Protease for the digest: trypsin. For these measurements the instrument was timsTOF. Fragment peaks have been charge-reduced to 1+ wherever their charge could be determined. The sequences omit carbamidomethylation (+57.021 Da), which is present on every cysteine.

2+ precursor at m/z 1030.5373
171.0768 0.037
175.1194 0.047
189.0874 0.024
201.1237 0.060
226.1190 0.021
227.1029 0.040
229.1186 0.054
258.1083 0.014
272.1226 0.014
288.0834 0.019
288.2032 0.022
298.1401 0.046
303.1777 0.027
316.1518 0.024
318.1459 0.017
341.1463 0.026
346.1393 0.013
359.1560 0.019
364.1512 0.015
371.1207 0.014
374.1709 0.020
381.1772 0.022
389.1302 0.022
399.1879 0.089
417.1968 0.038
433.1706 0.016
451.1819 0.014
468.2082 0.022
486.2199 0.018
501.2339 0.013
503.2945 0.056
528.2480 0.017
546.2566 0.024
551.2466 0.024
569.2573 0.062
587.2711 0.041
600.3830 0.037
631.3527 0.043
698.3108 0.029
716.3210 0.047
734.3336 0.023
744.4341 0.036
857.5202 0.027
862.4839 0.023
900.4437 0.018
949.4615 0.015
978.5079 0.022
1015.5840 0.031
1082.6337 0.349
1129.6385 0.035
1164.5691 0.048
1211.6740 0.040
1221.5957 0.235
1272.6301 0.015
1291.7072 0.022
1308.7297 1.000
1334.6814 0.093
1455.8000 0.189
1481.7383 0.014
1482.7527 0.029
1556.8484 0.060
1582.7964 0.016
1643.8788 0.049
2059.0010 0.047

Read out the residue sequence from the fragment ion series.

The precursor sits at m/z 1030.5373 with charge 2+, so the neutral mass is 2059.060 Da.

y series, read from the C-terminus, starting from water plus a proton (19.018):
y1 175.1194: +156.1016 = R
y2 303.1777: +128.0583 = Q
y4 503.2945: +200.1168 = a gap that fits L/I + S, or T + V (order open)
y5 631.3527: +128.0582 = Q
y6 744.4341: +113.0814 = L/I
y7 857.5202: +113.0861 = L/I
y9 1082.6337: +225.1135 = a gap that fits P + Q (order open)
y10 1211.6740: +129.0403 = E
y11 1308.7297: +97.0557 = P
y12 1455.8000: +147.0703 = F
y13 1556.8484: +101.0484 = T
y14 1643.8788: +87.0304 = S
From: last y ion; to: whole peptide (MH+); difference: 416.19 = an open gap

b ladder, starting at 1.007 for a proton, read from the N-terminus:
b2 229.1186: +228.1113 = a gap that fits D + L/I, or E + V, or M + P (order open)
b3 316.1518: +87.0332 = S
b4 417.1968: +101.0450 = T

These singly charged ions give only part of the sequence: [228.1113]STSTFPE[225.1135]LLQ[200.1168]QR. Leu and Ile weigh the same, so both are written L.

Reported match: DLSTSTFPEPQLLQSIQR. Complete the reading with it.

- DL: calculated 228.111, observed 228.1113
- PQ: calculated 225.111, observed 225.1135
- SI: calculated 200.116, observed 200.1168
Whole peptide: calculated 2059.059 Da, measured 2059.060.

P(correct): 99%
Fragment matches: 175.1194 is y1+, 303.1777 is y2+, 503.2945 is y4+, 631.3527 is y5+, 744.4341 is y6+, 857.5202 is y7+, 1082.6337 is y9+, 1211.6740 is y10+, 1308.7297 is y11+, 1455.8000 is y12+, 1556.8484 is y13+, 1643.8788 is y14+, 229.1186 is b2+, 316.1518 is b3+, 417.1968 is b4+, 1291.7072 is y11-NH3+, 298.1401 is b3-H2O+, 399.1879 is b4-H2O+, 486.2199 is b5-H2O+, 587.2711 is b6-H2O+, 734.3336 is b7-H2O+, 201.1237 is a2+, 171.0768 is internal ST-H2O, 189.0874 is internal ST, 226.1190 is internal PQ, 227.1029 is internal PE, 374.1709 is internal FPE